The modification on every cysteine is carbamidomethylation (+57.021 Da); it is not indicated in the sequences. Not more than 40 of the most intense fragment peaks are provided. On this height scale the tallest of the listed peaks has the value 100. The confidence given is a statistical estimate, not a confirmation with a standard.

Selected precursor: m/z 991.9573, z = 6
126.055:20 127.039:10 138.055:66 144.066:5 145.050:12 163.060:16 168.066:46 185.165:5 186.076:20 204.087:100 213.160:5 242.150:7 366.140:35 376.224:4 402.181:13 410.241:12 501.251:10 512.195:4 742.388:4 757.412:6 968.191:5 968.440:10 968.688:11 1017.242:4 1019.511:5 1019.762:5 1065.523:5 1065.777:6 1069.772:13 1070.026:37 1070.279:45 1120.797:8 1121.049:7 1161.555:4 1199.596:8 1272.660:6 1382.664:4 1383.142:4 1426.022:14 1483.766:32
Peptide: no peptide assigned

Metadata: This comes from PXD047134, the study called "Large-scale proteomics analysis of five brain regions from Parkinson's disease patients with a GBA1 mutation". Taxon: Homo sapiens. The sample: material: brain tissue; clinical group: idiopathic Parkinson's disease. Peptides were generated by digestion with trypsin. Spectra from Q Exactive HF, fragmentation method HCD.